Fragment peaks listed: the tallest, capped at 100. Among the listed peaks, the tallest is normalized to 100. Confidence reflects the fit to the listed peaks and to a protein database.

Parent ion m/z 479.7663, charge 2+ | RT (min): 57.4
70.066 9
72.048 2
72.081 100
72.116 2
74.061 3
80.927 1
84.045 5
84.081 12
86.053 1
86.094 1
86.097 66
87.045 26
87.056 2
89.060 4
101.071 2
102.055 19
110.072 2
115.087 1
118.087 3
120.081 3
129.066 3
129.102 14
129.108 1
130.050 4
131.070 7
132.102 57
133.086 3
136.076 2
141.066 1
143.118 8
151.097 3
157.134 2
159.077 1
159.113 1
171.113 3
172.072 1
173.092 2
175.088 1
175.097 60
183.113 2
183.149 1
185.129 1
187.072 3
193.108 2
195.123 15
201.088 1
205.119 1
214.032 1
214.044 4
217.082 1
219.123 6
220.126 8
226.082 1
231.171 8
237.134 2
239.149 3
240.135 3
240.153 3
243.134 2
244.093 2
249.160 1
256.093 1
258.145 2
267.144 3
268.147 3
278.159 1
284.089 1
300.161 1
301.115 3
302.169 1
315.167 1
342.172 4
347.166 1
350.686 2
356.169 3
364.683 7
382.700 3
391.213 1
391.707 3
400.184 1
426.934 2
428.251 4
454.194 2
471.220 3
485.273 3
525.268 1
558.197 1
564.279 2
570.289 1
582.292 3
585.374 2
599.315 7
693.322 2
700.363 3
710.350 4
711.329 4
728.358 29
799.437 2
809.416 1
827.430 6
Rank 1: KEGLGNEVL 99%
Modified residues: none
Molecular formula: C41H71N11O15
Theoretical neutral mass: 957.5131 Da
Precursor error: +5.1 ppm
Bonds covered: 7 of 8
From protein: NBAS subunit of NRZ tethering complex (NBAS, A2RRP1)
Protein positions: 2213-2221
Neutral mass: 957.518 Da
Order not fixed by the main ion series: K1-E2
Fragment annotation: imm(V) = 72.081; imm(E-H2O) = 84.045; imm(K-NH3) = 84.081; imm(L/I) = 86.097; imm(N) = 87.056; imm(E) = 102.055; y1 = 132.102; int GL-CO = 143.118; int EG-CO = 159.077; int GL = 171.113; int GN = 172.072; int EG = 187.072; int NE-H2O = 226.082; y2 = 231.171; b2-H2O = 240.135; int NE = 244.093; b2 = 258.145; b6^2+ = 300.161; int GNE = 301.115; b3 = 315.167; b7-NH3^2+ = 356.169; b7^2+ = 364.683; int GNEV = 400.184; b4 = 428.251; b5 = 485.273; b6-NH3 = 582.292; b6 = 599.315; a7 = 700.363; b7-H2O = 710.350; b7-NH3 = 711.329; b7 = 728.358; a8 = 799.437; b8-H2O = 809.416; b8 = 827.430

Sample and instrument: Organism(s): Homo sapiens. Experimental condition: strain: HAP1; material: cultured cells; extract: HLA class I immunopeptides (W6/32 immunoprecipitation). Proteolytic digestion was not part of the sample preparation. For these measurements the instrument was Q Exactive HF and fragmentation was done by HCD.